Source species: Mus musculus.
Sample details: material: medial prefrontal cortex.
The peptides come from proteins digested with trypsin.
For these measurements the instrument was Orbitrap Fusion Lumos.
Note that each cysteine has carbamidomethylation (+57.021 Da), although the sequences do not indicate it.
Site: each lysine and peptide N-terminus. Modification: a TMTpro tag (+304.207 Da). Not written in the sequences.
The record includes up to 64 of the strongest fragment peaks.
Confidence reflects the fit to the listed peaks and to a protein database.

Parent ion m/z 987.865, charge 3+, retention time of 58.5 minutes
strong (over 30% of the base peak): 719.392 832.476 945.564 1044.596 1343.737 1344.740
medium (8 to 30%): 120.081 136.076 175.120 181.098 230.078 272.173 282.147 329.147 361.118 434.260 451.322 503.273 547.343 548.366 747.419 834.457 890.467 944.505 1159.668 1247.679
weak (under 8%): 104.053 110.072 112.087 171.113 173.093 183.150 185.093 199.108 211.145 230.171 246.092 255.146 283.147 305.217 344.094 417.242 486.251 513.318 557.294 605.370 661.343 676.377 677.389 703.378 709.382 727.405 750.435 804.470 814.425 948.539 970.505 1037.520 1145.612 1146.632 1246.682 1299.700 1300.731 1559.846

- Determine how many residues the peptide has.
  The peptide is 24 residues long.

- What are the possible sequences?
  ELGDLLVDNMDVPTTPLSAYQIPR
How sure: 99%

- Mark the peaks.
  y1 = 175.12; y2 = 272.17; y4 = 513.32; y5 = 676.38; y6 = 747.42; y7 = 834.46; y9 = 1044.60; y11 = 1246.68; y12 = 1343.74; b1 = 434.26; b2 = 547.34; b4 = 719.39; b5 = 832.48; b6 = 945.56; b8 = 1159.67; y2-NH3 = 255.15; int(LG) = 171.11; int(PT-H2O) = 181.10; int(PL-CO) = 183.15; int(PT) = 199.11; int(PL) = 211.15; int(DN) = 230.08; int(NM) = 246.09; int(VDN) = 329.15; int(DNM) = 361.12; imm(M) = 104.05; imm(R-NH3) = 112.09; imm(Y) = 136.08; cleaved tag = 305.22; y11 isotope = 1247.68

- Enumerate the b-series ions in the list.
  b1, b2, b4, b5, b6 and b8.

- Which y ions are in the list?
  y1, y2, y4, y5, y6, y7, y9, y11 and y12.